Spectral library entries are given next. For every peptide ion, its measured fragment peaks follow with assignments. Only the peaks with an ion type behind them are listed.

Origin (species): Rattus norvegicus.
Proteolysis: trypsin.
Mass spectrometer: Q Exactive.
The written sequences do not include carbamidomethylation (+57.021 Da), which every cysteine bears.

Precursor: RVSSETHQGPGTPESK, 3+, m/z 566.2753
- picco 129.102 int. 12 <y(1)-H2O>
- picco 147.112 int. 9 <y(1)>
- picco 199.109 int. 6 <TP internal>
- picco 216.134 int. 8 <y(2)-H2O>
- picco 234.144 int. 22 <y(2)>
- picco 399.197 int. 12 <b(7)^2+>
- picco 441.719 int. 10 <y(9)-H2O^2+>
- picco 460.242 int. 30 <y(4)>
- picco 559.285 int. 24 <b(5)>
- picco 560.604 int. 9 <precursor-NH3^3+>
- picco 619.303 int. 9 <b(12)^2+>
- picco 642.317 int. 9 <b(6)-H2O>
- picco 660.332 int. 37 <b(6)>
- picco 715.362 int. 11 <y(7)>
- picco 732.350 int. 8 <b(14)^2+>
- picco 772.381 int. 22 <y(8)>
- picco 797.391 int. 21 <b(7)>
- picco 883.418 int. 10 <y(9)-NH3>
- picco 1219.583 int. 21 <b(12)-H2O>
- picco 1696.817 int. 100 <precursor>
Confidence: fairly high